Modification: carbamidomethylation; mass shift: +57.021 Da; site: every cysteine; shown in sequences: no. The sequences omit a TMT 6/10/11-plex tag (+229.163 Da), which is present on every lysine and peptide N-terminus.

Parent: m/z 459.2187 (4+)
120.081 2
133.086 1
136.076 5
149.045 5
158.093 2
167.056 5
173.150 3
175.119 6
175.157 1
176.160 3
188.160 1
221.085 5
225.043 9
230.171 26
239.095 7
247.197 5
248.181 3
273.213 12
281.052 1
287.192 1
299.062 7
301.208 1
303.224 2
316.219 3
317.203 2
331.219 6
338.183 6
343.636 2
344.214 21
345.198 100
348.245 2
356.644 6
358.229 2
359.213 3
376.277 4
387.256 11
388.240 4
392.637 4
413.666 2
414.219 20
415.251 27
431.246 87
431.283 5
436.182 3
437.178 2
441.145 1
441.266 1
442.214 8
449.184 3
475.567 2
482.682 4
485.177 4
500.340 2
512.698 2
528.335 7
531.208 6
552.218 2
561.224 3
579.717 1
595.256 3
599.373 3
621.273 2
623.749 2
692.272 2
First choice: NALANPLYCPDYR with a calcium ion in place of two protons (+37.947 Da); the site is not settled
Posterior probability: 90%
Source protein: Cytochrome b-c1 complex subunit 2, mitochondrial (Uqcrc2, Q9DB77)
Taxon: Mus musculus
Annotated peaks:
120.081 2 ?
133.086 1 ?
136.076 5 imm. Y
149.045 5 ?
158.093 2 y1-NH3
167.056 5 ?
173.150 3 ?
175.119 6 y1
175.157 1 ?
176.160 3 ?
188.160 1 ?
221.085 5 ?
225.043 9 ?
230.171 26 tag ion
239.095 7 ?
247.197 5 ?
248.181 3 ?
273.213 12 ?
281.052 1 ?
287.192 1 ?
299.062 7 ?
301.208 1 ?
303.224 2 ?
316.219 3 a1
317.203 2 ?
331.219 6 ?
338.183 6 y2
343.636 2 ?
344.214 21 b1
345.198 100 ?
348.245 2 ?
356.644 6 ?
358.229 2 ?
359.213 3 ?
376.277 4 ?
387.256 11 a2
388.240 4 ?
392.637 4 ?
413.666 2 ?
414.219 20 ?
415.251 27 b2
431.246 87 ?
431.283 5 ?
436.182 3 ?
437.178 2 ?
441.145 1 ?
441.266 1 ?
442.214 8 ?
449.184 3 ?
475.567 2 ?
482.682 4 ?
485.177 4 ?
500.340 2 a3
512.698 2 y7++
528.335 7 b3
531.208 6 ?
552.218 2 y8-H2O++
561.224 3 y8++
579.717 1 ?
595.256 3 ?
599.373 3 b4
621.273 2 ?
623.749 2 ?
692.272 2 ?

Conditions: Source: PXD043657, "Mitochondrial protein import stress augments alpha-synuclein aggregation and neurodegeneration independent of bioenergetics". Sample: Mus musculus. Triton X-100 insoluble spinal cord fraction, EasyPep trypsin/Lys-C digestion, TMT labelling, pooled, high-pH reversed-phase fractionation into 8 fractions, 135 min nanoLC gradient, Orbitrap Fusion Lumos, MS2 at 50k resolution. Experimental condition: material: spinal cord, Triton X-100 insoluble fraction; extract: 0.5% Triton X-100 insoluble fraction. Digestion of the proteins employed trypsin. Instrument | Orbitrap Fusion Lumos.